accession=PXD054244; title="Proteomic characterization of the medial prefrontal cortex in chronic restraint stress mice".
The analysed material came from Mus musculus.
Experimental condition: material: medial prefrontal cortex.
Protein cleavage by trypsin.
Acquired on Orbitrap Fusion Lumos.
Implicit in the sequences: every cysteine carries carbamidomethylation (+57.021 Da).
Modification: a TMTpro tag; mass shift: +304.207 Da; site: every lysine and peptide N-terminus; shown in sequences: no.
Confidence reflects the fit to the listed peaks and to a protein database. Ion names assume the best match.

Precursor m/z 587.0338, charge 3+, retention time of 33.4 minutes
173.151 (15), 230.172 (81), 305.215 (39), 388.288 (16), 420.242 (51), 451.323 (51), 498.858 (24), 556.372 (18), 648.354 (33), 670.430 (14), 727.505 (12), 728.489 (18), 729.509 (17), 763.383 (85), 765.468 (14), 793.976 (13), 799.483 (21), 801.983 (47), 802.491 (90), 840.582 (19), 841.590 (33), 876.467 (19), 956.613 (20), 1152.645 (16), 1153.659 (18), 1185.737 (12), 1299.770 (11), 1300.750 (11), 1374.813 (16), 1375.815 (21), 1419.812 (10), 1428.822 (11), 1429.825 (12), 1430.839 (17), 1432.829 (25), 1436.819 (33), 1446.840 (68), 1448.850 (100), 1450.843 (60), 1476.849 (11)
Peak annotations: y1 451.323, y3++ 498.858, y4++ 556.372, y6++ 670.430, b1 420.242, b3 648.354, b4 763.383, b5 876.467, intact tag 305.215
Putative peptide: DLDDLKK (confidence 98%)
Calculated mass: 1758.0709 Da
Mass error: +4.9 ppm
Matched intensity: 28%
Backbone bonds with an ion: 5 of 6
Observed mass: 1758.080 Da